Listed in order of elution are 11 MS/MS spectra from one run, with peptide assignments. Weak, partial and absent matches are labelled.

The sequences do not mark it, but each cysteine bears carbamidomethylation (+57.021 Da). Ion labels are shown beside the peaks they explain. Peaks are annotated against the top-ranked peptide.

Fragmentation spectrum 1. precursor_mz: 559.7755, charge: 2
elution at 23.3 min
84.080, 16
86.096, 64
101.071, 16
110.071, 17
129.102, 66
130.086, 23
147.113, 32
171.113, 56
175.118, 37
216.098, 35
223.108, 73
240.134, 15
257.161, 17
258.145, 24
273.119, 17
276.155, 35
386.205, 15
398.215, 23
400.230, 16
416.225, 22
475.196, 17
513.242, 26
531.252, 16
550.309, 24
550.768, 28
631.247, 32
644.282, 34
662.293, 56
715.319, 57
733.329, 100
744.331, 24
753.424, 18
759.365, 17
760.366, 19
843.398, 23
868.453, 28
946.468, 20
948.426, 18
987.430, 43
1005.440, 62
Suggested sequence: no peptide assigned

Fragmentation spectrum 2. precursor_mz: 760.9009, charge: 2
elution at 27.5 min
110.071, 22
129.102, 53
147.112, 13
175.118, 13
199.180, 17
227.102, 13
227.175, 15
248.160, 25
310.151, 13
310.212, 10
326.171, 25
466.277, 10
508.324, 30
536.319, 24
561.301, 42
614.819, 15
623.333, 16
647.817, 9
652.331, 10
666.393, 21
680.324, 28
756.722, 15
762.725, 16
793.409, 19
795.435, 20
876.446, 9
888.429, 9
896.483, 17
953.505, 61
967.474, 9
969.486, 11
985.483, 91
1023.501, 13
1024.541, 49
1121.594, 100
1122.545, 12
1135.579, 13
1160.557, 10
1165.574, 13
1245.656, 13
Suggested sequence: unassigned

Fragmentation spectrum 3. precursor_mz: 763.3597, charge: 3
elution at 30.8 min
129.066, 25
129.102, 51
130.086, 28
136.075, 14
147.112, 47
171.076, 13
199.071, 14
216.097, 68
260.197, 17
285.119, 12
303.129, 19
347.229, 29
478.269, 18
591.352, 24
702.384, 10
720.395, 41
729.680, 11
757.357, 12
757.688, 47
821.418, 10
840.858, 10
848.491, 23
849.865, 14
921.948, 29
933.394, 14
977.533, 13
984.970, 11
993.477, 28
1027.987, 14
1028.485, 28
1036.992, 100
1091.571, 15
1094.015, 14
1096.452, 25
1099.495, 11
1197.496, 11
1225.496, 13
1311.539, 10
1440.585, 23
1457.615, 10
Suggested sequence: not identified

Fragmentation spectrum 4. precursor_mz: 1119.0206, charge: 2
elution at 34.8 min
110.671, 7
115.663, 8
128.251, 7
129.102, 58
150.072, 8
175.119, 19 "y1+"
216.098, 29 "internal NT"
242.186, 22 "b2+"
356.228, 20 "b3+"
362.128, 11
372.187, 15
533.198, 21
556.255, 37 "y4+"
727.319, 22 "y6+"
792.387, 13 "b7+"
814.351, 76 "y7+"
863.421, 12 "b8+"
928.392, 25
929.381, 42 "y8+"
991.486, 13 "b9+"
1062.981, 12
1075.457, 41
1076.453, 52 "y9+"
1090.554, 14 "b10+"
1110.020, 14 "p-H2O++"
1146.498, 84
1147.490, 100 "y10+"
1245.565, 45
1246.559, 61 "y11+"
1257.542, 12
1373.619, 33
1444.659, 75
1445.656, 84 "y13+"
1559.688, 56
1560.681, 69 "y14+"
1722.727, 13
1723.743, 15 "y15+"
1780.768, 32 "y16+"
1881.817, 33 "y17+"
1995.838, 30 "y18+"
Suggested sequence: LKNTGYDAQVAFN(deam)SGNSMYR - confident, 98%
Precursor mass error: +2.1 ppm | Share of listed intensity explained: 60%

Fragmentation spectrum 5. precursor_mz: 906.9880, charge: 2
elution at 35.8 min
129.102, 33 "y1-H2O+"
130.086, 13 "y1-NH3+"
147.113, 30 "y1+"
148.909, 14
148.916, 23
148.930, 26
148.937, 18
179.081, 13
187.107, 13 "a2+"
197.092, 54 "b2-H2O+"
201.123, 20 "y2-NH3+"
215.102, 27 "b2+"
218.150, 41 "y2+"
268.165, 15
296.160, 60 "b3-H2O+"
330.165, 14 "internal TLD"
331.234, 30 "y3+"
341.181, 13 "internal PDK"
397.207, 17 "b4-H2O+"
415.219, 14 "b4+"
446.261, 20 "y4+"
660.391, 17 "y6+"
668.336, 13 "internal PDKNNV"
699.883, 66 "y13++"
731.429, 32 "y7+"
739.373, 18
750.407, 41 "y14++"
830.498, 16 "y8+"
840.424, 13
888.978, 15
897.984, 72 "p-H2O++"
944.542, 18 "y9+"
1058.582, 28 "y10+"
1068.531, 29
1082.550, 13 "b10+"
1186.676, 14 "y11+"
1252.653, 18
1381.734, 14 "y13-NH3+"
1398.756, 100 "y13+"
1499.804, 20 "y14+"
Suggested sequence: (ac)-ATVTPDKNNVATLDLAK - fairly confident, 90%
Precursor mass error: -0.8 ppm | Share of listed intensity explained: 81%

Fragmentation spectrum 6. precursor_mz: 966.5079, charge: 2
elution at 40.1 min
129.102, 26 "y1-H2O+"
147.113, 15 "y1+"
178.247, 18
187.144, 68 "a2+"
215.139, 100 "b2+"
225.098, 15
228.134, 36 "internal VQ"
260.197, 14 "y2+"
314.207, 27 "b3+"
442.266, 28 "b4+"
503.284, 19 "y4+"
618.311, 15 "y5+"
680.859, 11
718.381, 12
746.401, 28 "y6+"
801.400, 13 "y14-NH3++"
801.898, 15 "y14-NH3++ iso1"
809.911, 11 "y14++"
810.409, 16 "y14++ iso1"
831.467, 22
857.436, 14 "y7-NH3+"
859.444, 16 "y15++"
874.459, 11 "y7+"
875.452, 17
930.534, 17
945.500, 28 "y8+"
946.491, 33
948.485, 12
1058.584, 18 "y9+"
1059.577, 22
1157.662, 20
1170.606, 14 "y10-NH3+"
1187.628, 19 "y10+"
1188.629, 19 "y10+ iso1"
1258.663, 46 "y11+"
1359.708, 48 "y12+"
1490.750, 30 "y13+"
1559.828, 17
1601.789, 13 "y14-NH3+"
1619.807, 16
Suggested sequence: TLVQMTAQ(deam)LAQKDNELK - leaning, 75%; or TLVQMTAQLAQ(deam)KDNELK - doubtful, 15%
Positional isomers that this scan does not fully resolve.

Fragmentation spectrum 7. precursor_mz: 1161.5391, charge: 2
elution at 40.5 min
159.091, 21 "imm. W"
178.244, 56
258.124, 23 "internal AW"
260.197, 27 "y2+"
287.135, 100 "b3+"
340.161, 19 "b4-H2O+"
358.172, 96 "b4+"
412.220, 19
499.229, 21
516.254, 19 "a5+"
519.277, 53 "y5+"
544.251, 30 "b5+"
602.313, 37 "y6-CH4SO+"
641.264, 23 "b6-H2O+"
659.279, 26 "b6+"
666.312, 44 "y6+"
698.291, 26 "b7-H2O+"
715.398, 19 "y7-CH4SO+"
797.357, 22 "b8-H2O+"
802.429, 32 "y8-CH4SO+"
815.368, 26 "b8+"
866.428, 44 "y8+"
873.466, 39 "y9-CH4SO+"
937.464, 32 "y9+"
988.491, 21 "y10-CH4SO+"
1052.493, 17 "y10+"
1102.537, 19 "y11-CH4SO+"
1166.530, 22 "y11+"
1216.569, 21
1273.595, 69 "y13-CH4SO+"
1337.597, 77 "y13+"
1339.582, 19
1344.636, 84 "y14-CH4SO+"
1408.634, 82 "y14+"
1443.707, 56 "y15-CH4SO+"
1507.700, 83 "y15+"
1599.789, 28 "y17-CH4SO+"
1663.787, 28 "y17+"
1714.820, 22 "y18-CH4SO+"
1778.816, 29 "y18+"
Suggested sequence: TGQAWN(deam)GVVAGNNDASLM(ox)GSDIK - confident, 99%
Precursor mass error: +1.8 ppm | Share of listed intensity explained: 91%

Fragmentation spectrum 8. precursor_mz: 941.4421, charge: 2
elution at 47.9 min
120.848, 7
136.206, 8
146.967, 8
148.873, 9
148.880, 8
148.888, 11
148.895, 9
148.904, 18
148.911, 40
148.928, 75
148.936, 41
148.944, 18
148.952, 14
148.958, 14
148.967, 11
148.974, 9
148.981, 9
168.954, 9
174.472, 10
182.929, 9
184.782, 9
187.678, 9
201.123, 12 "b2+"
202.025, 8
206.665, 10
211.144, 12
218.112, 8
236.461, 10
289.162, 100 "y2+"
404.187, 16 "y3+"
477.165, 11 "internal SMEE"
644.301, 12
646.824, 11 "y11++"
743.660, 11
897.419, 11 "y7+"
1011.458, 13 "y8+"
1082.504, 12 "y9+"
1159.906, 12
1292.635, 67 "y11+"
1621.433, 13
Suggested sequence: ISMEEPLANQAFFN(deam)NR - fairly confident, 90%
Precursor mass error: -1.6 ppm | Share of listed intensity explained: 36%

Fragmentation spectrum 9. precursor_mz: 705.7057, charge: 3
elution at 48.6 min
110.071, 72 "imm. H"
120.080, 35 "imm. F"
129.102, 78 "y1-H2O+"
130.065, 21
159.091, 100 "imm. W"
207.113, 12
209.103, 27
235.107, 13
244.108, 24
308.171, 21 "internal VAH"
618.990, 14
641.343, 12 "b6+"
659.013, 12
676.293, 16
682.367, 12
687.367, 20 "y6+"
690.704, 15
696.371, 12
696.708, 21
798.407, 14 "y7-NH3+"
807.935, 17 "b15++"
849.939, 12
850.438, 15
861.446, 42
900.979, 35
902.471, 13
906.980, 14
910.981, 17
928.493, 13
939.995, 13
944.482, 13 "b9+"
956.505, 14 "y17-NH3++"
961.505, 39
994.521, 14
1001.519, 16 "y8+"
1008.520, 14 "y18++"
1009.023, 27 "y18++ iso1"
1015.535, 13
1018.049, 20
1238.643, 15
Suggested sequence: VSFVAHVGFLGWQSVKED(-h2o)K - doubtful, 15%; or VSFVAHVGFLGWQS(-h2o)VKEDK - doubtful, 10%; or VSFVAHVGFLGWQSVKE(-h2o)DK - doubtful, 10%
Positional isomers that this scan does not fully resolve.

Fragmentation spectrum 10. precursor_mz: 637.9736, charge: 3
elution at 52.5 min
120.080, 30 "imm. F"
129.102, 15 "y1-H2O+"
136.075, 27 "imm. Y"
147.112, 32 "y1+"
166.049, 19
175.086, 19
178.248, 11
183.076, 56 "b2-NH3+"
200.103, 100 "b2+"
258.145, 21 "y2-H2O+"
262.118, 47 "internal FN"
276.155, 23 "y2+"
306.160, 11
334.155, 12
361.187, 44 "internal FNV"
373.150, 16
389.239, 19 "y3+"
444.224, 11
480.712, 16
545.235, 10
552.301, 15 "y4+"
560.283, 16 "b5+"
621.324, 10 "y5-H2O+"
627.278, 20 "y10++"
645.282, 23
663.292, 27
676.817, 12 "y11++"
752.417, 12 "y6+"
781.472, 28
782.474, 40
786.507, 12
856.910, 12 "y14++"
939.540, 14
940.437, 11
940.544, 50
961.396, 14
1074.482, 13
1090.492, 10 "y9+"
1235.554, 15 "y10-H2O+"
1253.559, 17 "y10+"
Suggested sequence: AQFNVVYNEAISYLEK and an aluminium ion in place of three protons (+23.958 Da), position not fixed by the fragments - fairly confident, 90%

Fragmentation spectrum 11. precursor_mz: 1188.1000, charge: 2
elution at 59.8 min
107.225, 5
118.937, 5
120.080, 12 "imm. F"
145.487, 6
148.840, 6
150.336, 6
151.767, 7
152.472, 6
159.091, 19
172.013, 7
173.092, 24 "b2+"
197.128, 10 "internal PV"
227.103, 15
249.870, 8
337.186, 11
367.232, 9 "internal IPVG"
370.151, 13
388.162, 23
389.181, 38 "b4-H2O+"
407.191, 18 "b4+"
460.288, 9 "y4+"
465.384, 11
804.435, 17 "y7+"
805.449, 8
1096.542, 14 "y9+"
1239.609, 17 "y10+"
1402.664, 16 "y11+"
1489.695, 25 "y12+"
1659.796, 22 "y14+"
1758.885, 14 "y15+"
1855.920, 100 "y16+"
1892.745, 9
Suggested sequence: TAFSIPVGISYE(me)YENVMLTAR - fairly confident, 90%
Precursor mass error: -1.0 ppm | Share of listed intensity explained: 68%

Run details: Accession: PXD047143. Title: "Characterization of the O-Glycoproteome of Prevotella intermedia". Source organism: Prevotella intermedia ATCC 25611 = DSM 20706. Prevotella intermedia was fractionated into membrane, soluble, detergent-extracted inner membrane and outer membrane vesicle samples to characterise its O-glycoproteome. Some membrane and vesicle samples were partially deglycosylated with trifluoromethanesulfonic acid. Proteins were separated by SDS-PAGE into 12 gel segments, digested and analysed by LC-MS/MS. Conditions of this sample: strain: ATCC 25611. Peptides were produced with trypsin as the protease. Data acquired on Orbitrap Fusion Lumos.